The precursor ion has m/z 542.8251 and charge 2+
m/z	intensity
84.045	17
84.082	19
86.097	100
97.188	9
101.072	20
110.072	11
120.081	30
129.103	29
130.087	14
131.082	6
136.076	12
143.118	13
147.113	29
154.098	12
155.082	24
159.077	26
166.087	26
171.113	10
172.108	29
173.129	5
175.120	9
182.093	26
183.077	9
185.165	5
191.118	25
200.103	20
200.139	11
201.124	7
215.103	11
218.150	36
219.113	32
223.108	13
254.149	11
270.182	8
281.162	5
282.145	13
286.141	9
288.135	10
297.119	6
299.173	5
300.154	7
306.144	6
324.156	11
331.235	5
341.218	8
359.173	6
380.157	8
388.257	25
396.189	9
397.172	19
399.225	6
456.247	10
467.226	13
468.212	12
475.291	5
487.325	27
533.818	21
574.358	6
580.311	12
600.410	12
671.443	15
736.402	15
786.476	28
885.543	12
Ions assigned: y1+ +K at 147.113, y2+ +A at 218.150, y3+ +I at 331.235, y4+ +G at 388.257, y5+ +V at 487.325, y6+ +I at 600.410, y7+ +A at 671.443, y8+ +D at 786.476, y9+ +V at 885.543, b2+ +QA at 200.103, b3+ +V at 299.173, y1-H2O+ at 129.103, y1-NH3+ at 130.087, y2-H2O+ at 200.139, y2-NH3+ at 201.124, b2-H2O+ at 182.093, b2-NH3+ at 183.077, b3-H2O+ at 281.162, b3-NH3+ at 282.145, b4-H2O+ at 396.189, b4-NH3+ at 397.172, b5-H2O+ at 467.226, b5-NH3+ at 468.212, b6-H2O+ at 580.311, b8-H2O+ at 736.402, a1+ at 101.072, a2+ at 172.108, p-H2O++ at 533.818, int. AV-CO at 143.118, int. AV at 171.113, int. VD at 215.103, int. IVG at 270.182, int. AVD at 286.141, int. DAI at 300.154, int. AIVG at 341.218, int. VDAI at 399.225, immonium Q-NH3 at 84.045, immonium K-NH3 at 84.082, immonium L/I at 86.097
ID: QAVDAIVGIAK - 0.99
Formula: C48H85N13O15
Monoisotopic mass: 1083.6288 Da
Mass error: +6.3 ppm
Matched intensity: 68%
Cleavages seen: 9 of 10
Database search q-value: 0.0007
From protein: Apolipophorins (Q9U943)
Protein positions: 2578-2588
Neutral mass: 1083.636 Da

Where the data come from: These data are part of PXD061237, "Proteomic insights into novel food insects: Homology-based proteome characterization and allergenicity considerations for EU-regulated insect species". Sample conditions: material: dried whole insect powder. Digestion: trypsin. Note that the instrument was Q Exactive HF.